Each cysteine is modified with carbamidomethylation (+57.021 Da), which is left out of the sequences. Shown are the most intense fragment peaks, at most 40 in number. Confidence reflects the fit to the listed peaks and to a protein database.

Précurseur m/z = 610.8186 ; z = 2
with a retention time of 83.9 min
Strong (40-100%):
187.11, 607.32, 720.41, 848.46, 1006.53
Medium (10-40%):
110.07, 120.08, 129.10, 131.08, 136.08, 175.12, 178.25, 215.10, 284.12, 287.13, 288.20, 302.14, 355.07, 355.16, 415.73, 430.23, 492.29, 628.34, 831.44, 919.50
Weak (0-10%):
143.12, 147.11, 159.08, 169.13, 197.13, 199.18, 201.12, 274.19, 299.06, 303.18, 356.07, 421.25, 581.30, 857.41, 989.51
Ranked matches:
  DVSAQIDAFVR (confidence 99%)
Modified residues: none | Formula: C53H85N15O18 | Theoretical neutral mass: 1219.6197 Da | Intensity explained: 73% | Bond coverage: 9 of 10 | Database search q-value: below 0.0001 | Measured neutral mass: 1219.623 Da
Explained peaks:
mz,ion
120.08,Imm-F
131.08,internal-SA-28
159.08,internal-SA
175.12,y1
187.11,a2
215.10,b2
274.19,y2
284.12,b3-18
287.13,internal-SAQ
302.14,b3
355.16,b4-18
415.73,y7-18^2+
421.25,y3
492.29,y4
607.32,y5
720.41,y6
831.44,y7-17
848.46,y7
919.50,y8
989.51,y9-17
1006.53,y9

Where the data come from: The sample comes from Moorella thermoacetica ATCC 39073. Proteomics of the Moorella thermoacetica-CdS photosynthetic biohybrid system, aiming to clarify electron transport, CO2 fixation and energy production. Sample details: strain: ATCC 39073. Cleavage enzyme: trypsin. Precursors were fragmented using HCD; instrument: Orbitrap Fusion Lumos.